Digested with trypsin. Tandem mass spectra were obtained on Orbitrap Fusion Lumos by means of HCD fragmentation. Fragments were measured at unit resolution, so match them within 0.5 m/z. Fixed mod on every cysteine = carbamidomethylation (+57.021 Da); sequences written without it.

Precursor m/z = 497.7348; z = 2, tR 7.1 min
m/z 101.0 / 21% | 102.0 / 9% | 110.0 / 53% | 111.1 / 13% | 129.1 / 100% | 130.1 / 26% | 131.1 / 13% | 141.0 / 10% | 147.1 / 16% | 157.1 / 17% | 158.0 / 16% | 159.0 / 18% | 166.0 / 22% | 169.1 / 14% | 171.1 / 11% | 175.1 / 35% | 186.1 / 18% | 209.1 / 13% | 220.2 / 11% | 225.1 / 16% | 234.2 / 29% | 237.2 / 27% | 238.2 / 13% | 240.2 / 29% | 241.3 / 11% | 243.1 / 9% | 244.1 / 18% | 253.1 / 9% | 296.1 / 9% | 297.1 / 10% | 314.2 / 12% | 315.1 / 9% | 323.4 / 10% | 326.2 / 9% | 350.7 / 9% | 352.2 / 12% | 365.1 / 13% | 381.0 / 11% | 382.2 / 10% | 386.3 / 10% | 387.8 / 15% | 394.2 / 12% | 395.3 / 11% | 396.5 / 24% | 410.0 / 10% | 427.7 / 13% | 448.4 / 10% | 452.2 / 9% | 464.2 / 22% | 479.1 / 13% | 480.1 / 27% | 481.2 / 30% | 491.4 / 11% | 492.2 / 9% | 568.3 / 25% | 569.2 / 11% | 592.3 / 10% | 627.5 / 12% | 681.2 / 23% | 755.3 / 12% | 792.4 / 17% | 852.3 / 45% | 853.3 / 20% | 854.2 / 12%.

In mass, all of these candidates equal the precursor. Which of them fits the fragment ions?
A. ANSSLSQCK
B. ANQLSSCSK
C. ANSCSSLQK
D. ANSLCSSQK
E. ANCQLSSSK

The answer is B. b and y ions matched to peaks: 2 for A, 10 for B, 4 for C, 4 for D and 3 for E.

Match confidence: 99%
Identified fragments:
- 129.1: y1-H2O
- 147.1: y1
- 169.1: b2-NH3
- 186.1: b2
- 234.2: y2
- 296.1: b3-H2O
- 297.1: b3-NH3
- 314.2: b3
- 394.2: y3
- 481.2: y4
- 568.3: y5
- 569.2: y5 13C
- 681.2: y6
- 792.4: y7-NH3